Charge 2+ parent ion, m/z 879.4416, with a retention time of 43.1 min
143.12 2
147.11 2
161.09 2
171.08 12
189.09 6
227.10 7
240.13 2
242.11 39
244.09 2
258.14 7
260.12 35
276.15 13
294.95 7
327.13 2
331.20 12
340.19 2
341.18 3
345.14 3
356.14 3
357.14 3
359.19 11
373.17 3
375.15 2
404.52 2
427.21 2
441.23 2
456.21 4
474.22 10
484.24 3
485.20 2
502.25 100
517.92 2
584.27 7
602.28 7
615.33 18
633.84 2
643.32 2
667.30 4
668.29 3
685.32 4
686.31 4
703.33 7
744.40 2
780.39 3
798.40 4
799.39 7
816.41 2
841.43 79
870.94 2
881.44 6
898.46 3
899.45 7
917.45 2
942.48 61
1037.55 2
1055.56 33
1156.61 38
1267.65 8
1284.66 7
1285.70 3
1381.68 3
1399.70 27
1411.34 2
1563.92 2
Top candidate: TSAVDQTITPELPEEK, probability 0.99
Chemical formula: C75H124N18O30 | Mass error: -2.5 ppm | Share of listed intensity explained: 90% | From protein: Odontogenic ameloblast-associated protein (ODAM, A1E959) | Protein's organism: Homo sapiens | Stretches of unproven order: T1-S2, P10-E11, P13-E14
Peak assignments:
- y4, 502.25
- y7, 841.43
- y8, 942.48
- b3-H2O, 242.11
- y10, 1156.61
- b3, 260.12
- y9, 1055.56
- y12, 1399.70
- y5, 615.33
- y2, 276.15
- a4, 331.20
- b2-H2O, 171.08
- b4, 359.19
- b5, 474.22
- y11-NH3, 1267.65
- y11, 1284.66
- b6-H2O, 584.27
- y2-H2O, 258.14
- b7, 703.33
- PE internal, 227.10
- b6, 602.28
- b9-H2O, 899.45
- b2, 189.09
- b7-H2O, 685.32
- b8-H2O, 798.40
- b5-H2O, 456.21
- y4-H2O, 484.24
- y12-H2O, 1381.68
- PEE internal, 356.14
- DQT internal, 345.14
- SAVD internal, 373.17
- b4-H2O, 341.18
- b9, 917.45
- y1, 147.11
- DQT-H2O internal, 327.13
- DQ internal, 244.09
- b8, 816.41
- ITPE internal, 441.23
- y9-H2O, 1037.55
- PEL internal, 340.19
- a2, 161.09

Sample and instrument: Organism of origin: Homo sapiens. Peptides were fragmented with HCD.